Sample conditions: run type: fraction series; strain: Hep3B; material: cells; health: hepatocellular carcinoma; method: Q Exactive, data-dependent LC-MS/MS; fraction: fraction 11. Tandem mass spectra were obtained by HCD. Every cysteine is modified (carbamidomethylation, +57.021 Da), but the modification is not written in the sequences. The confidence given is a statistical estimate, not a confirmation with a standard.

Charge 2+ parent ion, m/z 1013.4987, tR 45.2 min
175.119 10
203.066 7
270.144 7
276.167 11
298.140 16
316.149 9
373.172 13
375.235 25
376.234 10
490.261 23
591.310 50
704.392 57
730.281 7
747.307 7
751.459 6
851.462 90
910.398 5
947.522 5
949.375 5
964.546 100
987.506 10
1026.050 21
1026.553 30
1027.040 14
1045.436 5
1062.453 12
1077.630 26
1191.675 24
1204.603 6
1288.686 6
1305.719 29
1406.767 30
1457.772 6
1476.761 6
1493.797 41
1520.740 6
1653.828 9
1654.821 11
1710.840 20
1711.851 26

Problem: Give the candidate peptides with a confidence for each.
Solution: DSIGCSTNNILFLTDVTR, 99%

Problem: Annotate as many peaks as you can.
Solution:
175.119 y1
203.066 b2
276.167 y2
298.140 b3-H2O
316.149 b3
373.172 b4
375.235 y3
490.261 y4
591.310 y5
704.392 y6
851.462 y7
947.522 y8-NH3
949.375 b9
964.546 y8
1062.453 b10
1077.630 y9
1191.675 y10
1288.686 y11-NH3
1305.719 y11
1406.767 y12
1476.761 y13-NH3
1493.797 y13
1653.828 y14
1654.821 y14 isotope
1710.840 y15
1711.851 y15 isotope

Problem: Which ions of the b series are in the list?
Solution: b2, b3, b4, b9 and b10.